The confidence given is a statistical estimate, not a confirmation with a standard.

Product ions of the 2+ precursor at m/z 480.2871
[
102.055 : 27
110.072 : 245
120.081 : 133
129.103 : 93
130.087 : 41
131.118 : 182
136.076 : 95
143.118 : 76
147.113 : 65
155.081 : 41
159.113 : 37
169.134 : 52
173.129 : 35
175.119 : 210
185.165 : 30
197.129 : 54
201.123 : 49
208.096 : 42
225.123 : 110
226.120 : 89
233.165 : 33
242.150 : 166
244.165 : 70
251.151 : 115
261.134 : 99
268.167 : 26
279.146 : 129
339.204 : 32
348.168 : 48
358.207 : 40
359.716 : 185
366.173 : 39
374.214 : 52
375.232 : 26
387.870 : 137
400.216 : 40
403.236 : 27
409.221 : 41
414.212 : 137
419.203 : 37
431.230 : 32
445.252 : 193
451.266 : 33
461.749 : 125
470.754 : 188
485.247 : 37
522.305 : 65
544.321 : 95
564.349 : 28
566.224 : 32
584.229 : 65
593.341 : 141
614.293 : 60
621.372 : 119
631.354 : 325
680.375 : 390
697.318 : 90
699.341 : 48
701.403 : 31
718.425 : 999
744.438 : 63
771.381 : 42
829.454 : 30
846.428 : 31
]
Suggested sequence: LQPGLYIR
Estimated confidence: secure
Could also be: n/a
Formula: C45H74N12O11
Matched intensity: 33%
Bonds covered: 5 of 7
Precursor neutral mass: 958.560 Da
Stretches of unproven order: L1-Q2, Y6-I7
Interpreted peaks: 718.425: y6, 175.119: y1, 359.716: y6++, 242.150: b2, 621.372: y5, 225.123: b2-NH3, 136.076: imm(Y), 451.266: y3, 339.204: b3, 431.230: int PGLY, 701.403: y6-NH3, 829.454: y7-NH3, 564.349: y4, 268.167: int PGL
Looks chimeric with: ENDPQLLSVAAQR, 3+, precursor 480.92. Ions: 374.214: y3, 445.252: y4, 544.321: y5, 584.229: b5, 631.354: y6, 697.318: b6, 744.438: y7

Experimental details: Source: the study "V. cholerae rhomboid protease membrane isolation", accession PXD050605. This one is from Vibrio cholerae O1 biovar El Tor str. N16961. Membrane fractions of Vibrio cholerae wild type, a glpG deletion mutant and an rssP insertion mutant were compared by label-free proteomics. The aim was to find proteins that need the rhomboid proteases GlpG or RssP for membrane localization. Sample conditions: strain: N16961; material: membrane fraction; fraction: gel band 10. Proteins were proteolysed with trypsin. Mass spectrometer: Orbitrap Fusion Lumos.